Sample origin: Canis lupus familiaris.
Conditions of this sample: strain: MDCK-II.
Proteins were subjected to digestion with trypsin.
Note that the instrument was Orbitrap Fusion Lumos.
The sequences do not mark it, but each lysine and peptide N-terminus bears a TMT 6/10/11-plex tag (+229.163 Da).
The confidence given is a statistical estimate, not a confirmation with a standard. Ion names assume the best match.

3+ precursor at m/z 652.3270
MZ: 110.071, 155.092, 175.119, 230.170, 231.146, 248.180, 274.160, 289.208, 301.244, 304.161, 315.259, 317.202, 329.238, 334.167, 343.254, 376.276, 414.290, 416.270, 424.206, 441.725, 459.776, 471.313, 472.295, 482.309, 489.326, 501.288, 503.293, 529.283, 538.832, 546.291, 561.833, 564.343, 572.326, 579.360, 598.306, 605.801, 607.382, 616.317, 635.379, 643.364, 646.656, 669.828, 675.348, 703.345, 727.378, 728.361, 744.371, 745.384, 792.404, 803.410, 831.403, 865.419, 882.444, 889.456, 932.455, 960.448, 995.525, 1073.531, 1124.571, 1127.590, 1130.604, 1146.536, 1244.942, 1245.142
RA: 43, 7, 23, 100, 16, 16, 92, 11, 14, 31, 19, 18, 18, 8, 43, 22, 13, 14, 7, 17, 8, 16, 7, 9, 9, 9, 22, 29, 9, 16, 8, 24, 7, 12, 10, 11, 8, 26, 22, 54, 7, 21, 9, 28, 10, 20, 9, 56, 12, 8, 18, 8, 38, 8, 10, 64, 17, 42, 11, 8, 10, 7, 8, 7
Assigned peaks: [(175.119, "y1 +R"), (304.161, "y2 +E"), (546.291, "y4 +LE"), (745.384, "y6 +QA"), (882.444, "y7 +H"), (441.725, "y7²⁺"), (995.525, "y8 +L"), (1124.571, "y9 +E"), (317.202, "b1 +S"), (529.283, "b3 +PD"), (616.317, "b4 +S"), (703.345, "b5 +S"), (831.403, "b6 +Q"), (960.448, "b7 +E"), (1073.531, "b8 +L"), (605.801, "b9²⁺ +H"), (669.828, "b10²⁺ +Q"), (727.378, "y6-H2O"), (728.361, "y6-NH3"), (865.419, "y7-NH3"), (598.306, "b4-H2O"), (289.208, "a1"), (501.288, "a3"), (675.348, "a5"), (803.410, "a6"), (932.455, "a7"), (646.656, "parent-NH3³⁺"), (110.071, "immonium H"), (230.170, "whole tag")]
Peptide matches:
#1 SPDSSQELHQALEER 99%
Modified residues: only the fixed ones
Molecular formula: C78[13C]4H132N23[15N]O31
Precursor error: -0.2 ppm
Matched intensity: 55%
Cleavages seen: 12 of 14